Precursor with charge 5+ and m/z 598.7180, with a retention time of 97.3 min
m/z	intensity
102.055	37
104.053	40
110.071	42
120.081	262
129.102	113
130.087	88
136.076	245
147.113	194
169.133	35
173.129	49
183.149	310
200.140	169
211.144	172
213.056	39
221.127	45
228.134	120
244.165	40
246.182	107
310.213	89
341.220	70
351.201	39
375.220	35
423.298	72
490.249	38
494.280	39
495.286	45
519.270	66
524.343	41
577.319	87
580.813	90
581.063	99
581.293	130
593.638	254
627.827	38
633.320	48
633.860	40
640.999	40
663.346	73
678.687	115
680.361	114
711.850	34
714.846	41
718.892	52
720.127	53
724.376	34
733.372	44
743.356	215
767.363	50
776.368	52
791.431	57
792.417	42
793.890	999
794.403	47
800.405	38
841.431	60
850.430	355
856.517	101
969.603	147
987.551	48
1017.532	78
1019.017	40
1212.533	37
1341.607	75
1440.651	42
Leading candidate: LNNLHVQRADMNRLIMNYLVTEGFK
Estimated probability: 0.90
Lower-ranked matches: none
Modified residues: none | Formula: C131H213N39O37S2 | Precursor mass error: +3.7 ppm | Explained intensity: 28% | Cleavages seen: 7 of 24 | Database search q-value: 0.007 | From protein: Glucose-induced degradation protein 8 homolog (Gid8, Q9D7M1) | Protein positions: 19-43 | Protein's organism: Mus musculus
Peak annotations: 102.06 -> imm. E | 104.05 -> imm. M | 110.07 -> imm. H | 120.08 -> imm. F | 129.10 -> y1-H2O | 130.09 -> y1-NH3 | 136.08 -> imm. Y | 147.11 -> y1 | 200.14 -> a2 | 228.13 -> b2 | 351.20 -> y3 | 581.29 -> y5 | 678.69 -> b17+++ | 680.36 -> y6 | 724.38 -> y18+++ | 1017.53 -> b17++

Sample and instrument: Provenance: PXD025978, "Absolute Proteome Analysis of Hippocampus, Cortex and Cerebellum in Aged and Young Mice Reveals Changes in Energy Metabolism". Organism of origin: Mus musculus. Cleaved with trypsin. Spectra from Q Exactive HF, fragmentation method HCD.